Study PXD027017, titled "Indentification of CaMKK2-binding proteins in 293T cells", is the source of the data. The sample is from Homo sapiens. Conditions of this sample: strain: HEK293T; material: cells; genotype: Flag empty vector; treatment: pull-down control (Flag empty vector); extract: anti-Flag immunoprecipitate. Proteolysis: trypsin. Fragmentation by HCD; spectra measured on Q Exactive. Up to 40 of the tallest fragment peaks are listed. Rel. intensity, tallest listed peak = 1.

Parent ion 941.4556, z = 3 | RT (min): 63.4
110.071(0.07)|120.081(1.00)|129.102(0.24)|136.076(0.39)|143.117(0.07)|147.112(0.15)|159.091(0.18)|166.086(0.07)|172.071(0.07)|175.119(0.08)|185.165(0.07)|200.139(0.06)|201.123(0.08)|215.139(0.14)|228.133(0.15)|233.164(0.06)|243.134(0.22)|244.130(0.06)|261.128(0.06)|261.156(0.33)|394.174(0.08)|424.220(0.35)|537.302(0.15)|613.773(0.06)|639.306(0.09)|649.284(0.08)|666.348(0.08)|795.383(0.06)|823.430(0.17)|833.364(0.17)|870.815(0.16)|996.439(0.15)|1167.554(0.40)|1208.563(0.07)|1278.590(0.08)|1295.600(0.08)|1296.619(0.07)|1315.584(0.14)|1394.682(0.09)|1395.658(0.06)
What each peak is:
y1 +K 147.112
y2 +N 261.156
y3 +Y 424.220
y4 +I 537.302
y5 +E 666.348
y6 +E 795.383
y10 1167.554
y11 +Q 1295.600
y12 +V 1394.682
b2 +LE 243.134
b7 833.364
b8 +Y 996.439
b11 +FTA 1315.584
y1-H2O 129.102
y2-NH3 244.130
y11-NH3 1278.590
y11-H2O 2+ 639.306
a2 215.139
int. VQ-CO 200.139
int. SL 201.123
int. VQ 228.133
immonium F 120.081
immonium Y 136.076
Likeliest peptide: LEQEFGEYFTAIVQGDSLEEIYNK [very high, 99%]
Formula: C128H188N28O44; Theoretical neutral mass: 2821.3334 Da; Matched intensity: 76%; Bonds covered: 13 of 23; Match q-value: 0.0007